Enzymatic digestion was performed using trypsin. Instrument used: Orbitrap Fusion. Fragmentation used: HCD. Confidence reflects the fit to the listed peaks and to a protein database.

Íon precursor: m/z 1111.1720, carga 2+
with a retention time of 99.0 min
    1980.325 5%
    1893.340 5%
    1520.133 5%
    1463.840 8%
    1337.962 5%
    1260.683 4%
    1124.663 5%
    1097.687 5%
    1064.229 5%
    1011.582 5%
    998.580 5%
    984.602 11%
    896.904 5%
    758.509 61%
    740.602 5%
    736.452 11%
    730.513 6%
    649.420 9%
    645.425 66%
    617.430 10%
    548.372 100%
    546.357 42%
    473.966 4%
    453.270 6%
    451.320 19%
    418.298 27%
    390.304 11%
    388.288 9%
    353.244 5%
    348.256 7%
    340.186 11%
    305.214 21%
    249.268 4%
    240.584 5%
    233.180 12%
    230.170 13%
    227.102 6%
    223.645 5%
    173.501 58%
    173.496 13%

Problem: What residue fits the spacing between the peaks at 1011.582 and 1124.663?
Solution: The distance between the peaks is 113.081, which fits the residue mass of leucine or isoleucine (L/I), 113.084.

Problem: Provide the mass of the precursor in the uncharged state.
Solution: It comes to 2220.329 Da, via (m/z − 1.00728) × 2.

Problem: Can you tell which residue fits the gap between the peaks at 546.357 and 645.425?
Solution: The separation is 99.068, consistent with valine (V) at residue mass 99.068.

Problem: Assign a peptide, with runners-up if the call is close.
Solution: [TMTpro]-LQVLPELLFQSTPK[TMTpro]
Est. probability: 99%

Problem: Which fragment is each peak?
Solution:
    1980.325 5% n/a
    1893.340 5% n/a
    1520.133 5% n/a
    1463.840 8% y10
    1337.962 5% n/a
    1260.683 4% n/a
    1124.663 5% y7
    1097.687 5% b7
    1064.229 5% n/a
    1011.582 5% y6
    998.580 5% n/a
    984.602 11% b6
    896.904 5% n/a
    758.509 61% b4
    740.602 5% n/a
    736.452 11% y4
    730.513 6% a4
    649.420 9% y3
    645.425 66% b3
    617.430 10% a3
    548.372 100% y2
    546.357 42% b2
    473.966 4% n/a
    453.270 6% int LPEL
    451.320 19% y1
    418.298 27% b1
    390.304 11% a1
    388.288 9% n/a
    353.244 5% n/a
    348.256 7% n/a
    340.186 11% int LPE
    305.214 21% whole tag
    249.268 4% n/a
    240.584 5% n/a
    233.180 12% n/a
    230.170 13% n/a
    227.102 6% int PE
    223.645 5% n/a
    173.501 58% n/a
    173.496 13% n/a

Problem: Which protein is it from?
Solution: Slit homolog 3 protein (Slit3, O88280), residues 121 to 134.

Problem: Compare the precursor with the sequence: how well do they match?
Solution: The m/z should be 1111.1762 in theory, so the error is -3.8 ppm.